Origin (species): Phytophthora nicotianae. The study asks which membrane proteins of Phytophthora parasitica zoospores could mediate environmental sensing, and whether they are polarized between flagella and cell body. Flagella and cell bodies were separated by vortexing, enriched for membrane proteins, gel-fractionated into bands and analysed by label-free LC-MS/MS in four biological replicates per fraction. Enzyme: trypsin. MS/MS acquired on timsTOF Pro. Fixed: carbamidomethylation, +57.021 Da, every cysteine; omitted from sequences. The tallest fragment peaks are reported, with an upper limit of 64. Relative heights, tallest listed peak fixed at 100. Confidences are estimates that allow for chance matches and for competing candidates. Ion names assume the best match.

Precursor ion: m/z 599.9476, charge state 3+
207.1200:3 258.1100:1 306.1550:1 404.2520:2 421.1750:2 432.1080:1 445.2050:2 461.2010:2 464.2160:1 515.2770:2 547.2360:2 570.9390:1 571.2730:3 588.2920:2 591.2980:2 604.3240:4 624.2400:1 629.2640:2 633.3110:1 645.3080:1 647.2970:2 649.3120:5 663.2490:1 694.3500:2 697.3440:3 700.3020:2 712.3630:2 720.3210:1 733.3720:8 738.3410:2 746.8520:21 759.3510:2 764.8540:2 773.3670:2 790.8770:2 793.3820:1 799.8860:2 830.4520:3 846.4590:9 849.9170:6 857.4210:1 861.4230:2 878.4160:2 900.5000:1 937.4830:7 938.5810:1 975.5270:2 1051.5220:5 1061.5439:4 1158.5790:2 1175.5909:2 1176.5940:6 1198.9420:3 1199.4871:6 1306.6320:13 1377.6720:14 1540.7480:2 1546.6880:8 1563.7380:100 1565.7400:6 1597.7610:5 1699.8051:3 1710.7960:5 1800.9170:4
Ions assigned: 404.2520: y3 +KEK; 604.3240: y5 +AE; 733.3720: y6 +E; 846.4590: y7 +L; 1061.5439: y9 +SQ; 1175.5909: y10 +N; 588.2920: y10 2+; 1306.6320: y11 +M; 1377.6720: y12 +A; 746.8520: y13 2+ +D; 1563.7380: y14 +A; 1710.7960: y15 +F; 570.9390: y15 3+; 421.1750: b4; 515.2770: y4-H2O; 1158.5790: y10-NH3; 645.3080: y11-NH3 2+; 738.3410: y13-NH3 2+; 1546.6880: y14-NH3; 773.3670: y14-H2O 2+; 258.1100: int ADA
Call: SFADAMNSQLEAEKEK [very strong, 99%]
Chemical formula: C75H120N20O29S
Monoisotopic mass: 1796.8251 Da
Precursor error: -2.3 ppm
Share of listed intensity explained: 64%
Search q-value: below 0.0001
Order taken from the database: S8-Q9, A12-E13, K14-K16